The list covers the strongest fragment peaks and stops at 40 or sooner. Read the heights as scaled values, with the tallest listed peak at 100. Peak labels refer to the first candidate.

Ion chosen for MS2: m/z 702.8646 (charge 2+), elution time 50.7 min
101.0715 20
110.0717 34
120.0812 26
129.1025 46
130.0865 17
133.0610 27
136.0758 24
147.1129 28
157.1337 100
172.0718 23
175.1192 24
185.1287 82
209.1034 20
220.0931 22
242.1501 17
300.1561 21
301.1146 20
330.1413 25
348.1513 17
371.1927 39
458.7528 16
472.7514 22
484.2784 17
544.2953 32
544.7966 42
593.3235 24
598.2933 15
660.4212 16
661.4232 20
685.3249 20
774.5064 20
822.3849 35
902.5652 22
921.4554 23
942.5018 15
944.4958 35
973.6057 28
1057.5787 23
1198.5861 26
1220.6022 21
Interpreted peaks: 133.0610 (y1 +N) | 220.0931 (y2 +S) | 348.1513 (y3 +Q) | 598.2933 (y5 +HI) | 685.3249 (y6 +S) | 822.3849 (y7 +H) | 921.4554 (y8 +V) | 1220.6022 (y11 +ADL) | 185.1287 (b2 +AL) | 371.1927 (b4 +AD) | 484.2784 (b5 +L) | 944.4958 (b9) | 472.7514 (b9++) | 1057.5787 (b10 +I) | 593.3235 (b11++ +Q) | 330.1413 (y3-H2O) | 157.1337 (a2) | 242.1501 (internal-IQ) | 300.1561 (internal-LAD) | 101.0715 (imm(Q)) | 110.0717 (imm(H))
Leading candidate: ALADLVHSHIQSN
Confidence: almost certain, 99%
Modified residues: none
Molecular formula: C60H97N19O20
Explained intensity: 58%
Stretches of unproven order: A1-L2, A3-D4

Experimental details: The specimen is from Homo sapiens. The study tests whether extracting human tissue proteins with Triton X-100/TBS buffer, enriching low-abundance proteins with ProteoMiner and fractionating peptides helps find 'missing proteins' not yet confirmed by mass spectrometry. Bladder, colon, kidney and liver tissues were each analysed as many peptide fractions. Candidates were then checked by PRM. Fragmentation technique: HCD.